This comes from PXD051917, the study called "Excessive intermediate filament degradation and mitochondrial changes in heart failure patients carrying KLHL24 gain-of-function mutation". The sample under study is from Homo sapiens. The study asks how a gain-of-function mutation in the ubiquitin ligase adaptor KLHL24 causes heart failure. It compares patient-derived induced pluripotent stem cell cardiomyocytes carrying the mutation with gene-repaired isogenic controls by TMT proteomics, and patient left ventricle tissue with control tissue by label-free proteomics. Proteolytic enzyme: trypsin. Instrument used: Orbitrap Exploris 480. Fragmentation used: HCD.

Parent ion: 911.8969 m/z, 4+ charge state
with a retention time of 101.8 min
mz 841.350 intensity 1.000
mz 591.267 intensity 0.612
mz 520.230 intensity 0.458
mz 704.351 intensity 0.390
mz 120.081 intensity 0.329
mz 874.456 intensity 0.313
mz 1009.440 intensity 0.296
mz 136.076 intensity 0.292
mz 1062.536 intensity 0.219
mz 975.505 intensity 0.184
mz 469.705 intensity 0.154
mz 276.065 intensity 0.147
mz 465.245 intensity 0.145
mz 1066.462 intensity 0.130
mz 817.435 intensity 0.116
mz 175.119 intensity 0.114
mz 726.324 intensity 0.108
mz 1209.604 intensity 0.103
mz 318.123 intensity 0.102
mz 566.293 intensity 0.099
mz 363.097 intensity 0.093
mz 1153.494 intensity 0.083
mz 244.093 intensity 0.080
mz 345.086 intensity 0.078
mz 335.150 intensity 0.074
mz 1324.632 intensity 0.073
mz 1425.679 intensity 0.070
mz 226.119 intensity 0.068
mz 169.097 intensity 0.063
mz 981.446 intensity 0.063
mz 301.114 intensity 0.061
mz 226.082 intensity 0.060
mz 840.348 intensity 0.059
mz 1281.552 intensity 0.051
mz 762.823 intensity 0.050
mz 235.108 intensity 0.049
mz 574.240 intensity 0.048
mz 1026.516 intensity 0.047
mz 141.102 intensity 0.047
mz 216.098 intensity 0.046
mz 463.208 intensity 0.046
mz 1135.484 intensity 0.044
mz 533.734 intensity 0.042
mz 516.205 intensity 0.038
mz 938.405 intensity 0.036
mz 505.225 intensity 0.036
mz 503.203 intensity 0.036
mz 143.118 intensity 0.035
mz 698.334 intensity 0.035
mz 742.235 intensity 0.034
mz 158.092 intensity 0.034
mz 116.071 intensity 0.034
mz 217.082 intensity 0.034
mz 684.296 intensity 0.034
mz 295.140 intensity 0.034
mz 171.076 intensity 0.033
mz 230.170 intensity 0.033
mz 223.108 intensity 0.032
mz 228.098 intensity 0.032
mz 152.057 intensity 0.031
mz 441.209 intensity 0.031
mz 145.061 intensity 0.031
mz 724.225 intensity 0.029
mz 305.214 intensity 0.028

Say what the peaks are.
  175.119 y1 +R
  335.150 y2 +C[+57.0215]
  463.208 y3 +Q
  520.230 y4 +G
  591.267 y5 +A
  704.351 y6 +I
  817.435 y7 +L
  874.456 y8 +G
  975.505 y9 +T
  1062.536 y10 +S
  1209.604 y11 +F
  1324.632 y12 +D
  1425.679 y13 +T
  465.245 b1 +[+304.2071]-C[+57.0215]
  566.293 b2 +T
  726.324 b3 +C[+57.0215]
  841.350 b4 +D
  938.405 b5 +P
  1009.440 b6 +A
  1066.462 b7 +G
  1153.494 b8 +S
  1281.552 b9 +Q
  158.092 y1-NH3
  318.123 y2-NH3
  503.203 y4-NH3
  574.240 y5-NH3
  1135.484 b8-H2O
  698.334 a3
  981.446 a6
  141.102 PA-CO internal
  145.061 GS internal
  169.097 PA internal
  216.098 SQ internal
  217.082 TD internal
  226.082 NE-H2O internal
  226.119 PAG internal
  235.108 FS internal
  244.093 NE internal
  276.065 C[+57.0215]D internal
  301.114 NEG internal
  345.086 C[+57.0215]DS-H2O internal
  363.097 C[+57.0215]DS internal
  441.209 PAGSQ internal
  120.081 immonium F
  136.076 immonium Y
  305.214 tag ion

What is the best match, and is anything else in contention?
[+304.2071]-C[+57.0215]TC[+57.0215]DPAGSQNEGIC[+57.0215]DSYTDFSTGLIAGQC[+57.0215]R
Certainty: very strong
Next best: n/a

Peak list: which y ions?
y1, y2, y3, y4, y5, y6, y7, y8, y9, y10, y11, y12 and y13.

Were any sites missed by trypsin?
None present.